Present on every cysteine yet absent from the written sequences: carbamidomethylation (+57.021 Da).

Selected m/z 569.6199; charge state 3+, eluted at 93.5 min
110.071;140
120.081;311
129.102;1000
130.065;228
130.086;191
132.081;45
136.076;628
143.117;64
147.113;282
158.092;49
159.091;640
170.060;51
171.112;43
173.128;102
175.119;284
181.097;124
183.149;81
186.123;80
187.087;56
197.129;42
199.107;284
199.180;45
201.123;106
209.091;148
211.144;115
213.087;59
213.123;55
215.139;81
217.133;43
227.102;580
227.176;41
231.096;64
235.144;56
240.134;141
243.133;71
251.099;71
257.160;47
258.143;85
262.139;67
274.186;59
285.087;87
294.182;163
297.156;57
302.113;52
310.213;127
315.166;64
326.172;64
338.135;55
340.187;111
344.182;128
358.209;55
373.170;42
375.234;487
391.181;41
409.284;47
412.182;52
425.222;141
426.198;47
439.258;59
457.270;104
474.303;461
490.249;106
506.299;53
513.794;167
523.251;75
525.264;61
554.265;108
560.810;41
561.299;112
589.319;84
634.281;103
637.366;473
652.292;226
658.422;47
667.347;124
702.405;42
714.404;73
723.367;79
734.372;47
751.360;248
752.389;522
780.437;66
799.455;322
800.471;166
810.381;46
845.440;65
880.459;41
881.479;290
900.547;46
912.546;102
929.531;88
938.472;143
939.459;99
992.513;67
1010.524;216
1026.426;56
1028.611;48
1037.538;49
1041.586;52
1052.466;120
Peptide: EPEGKEVWDYVTVR - confident
Monoisotopic mass: 1705.8312 Da
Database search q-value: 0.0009
Source protein: Retinoid-inducible serine carboxypeptidase (Scpep1, Q920A5)
Precursor neutral mass: 1705.838 Da
Fragment matches: 159.091 = immonium W, 136.076 = immonium Y, 227.102 = b2, 752.389 = y6, 375.234 = y3, 637.366 = y5, 474.303 = y4, 175.119 = y1, 199.107 = a2, 751.360 = b7-H2O, 652.292 = b6-H2O, 209.091 = b2-H2O, 938.472 = y7, 667.347 = y11-H2O²⁺, 1052.466 = b9-H2O, 201.123 = int(VT), 173.128 = int(VT-CO), 186.123 = int(GK), 523.251 = b5-H2O, 315.166 = int(EGK), 274.186 = y2, 297.156 = int(EGK-H2O), 338.135 = b3-H2O, 358.209 = y3-NH3, 302.113 = int(WD), 1037.538 = y8, 158.092 = y1-NH3, 257.160 = y2-NH3
Likely interfering peptide: KETLLEMFK, 2+, precursor 569.81. Ions: 147.113 = y1, 258.143 = b2, 294.182 = y2, 425.222 = y3, 554.265 = y4, 714.404 = b6, 780.437 = y6, 845.440 = b7, 881.479 = y7, 992.513 = b8, 1010.524 = y8

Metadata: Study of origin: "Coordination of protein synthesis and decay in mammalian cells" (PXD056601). Taxon: Mus musculus. Peptides were generated by digestion with trypsin. Instrument: Orbitrap Exploris 480 (fragmentation by HCD).